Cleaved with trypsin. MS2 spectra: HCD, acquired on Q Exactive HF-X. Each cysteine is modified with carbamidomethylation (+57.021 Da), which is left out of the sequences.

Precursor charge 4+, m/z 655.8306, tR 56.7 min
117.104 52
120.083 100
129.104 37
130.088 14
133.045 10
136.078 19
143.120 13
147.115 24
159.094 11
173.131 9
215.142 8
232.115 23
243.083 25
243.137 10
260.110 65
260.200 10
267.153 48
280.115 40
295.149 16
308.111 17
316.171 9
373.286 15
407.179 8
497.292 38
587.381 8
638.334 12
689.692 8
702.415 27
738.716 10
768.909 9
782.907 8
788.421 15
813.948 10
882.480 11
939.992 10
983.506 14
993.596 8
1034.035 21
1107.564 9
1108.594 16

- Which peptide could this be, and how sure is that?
  - VCFFTSN[Deamidated]HIEYIDYKDVDLLK, probability 0.98

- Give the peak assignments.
  - Imm-F, 120.083
- y1-H2O, 129.104
- y1-NH3, 130.088
- Imm-C(cam), 133.045
- Imm-Y, 136.078
- y1, 147.115
- int. IE-CO, 215.142
- a2, 232.115
- int. IE, 243.137
- b2, 260.110
- y2, 260.200
- int. FF-CO, 267.153
- int. CF-CO, 280.115
- int. FF, 295.149
- int. CF, 308.111
- y3, 373.286
- b3, 407.179
- y8++, 497.292
- y5, 587.381
- y17+++, 689.692
- y6, 702.415
- y18+++, 738.716
- y13++, 813.948
- y14++, 882.480
- y15++, 939.992
- y16++, 983.506
- y17++, 1034.035
- y18++, 1107.564
- y9, 1108.594

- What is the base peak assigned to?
  The signal at m/z 120.083 is annotated Imm-F: the immonium ion of phenylalanine.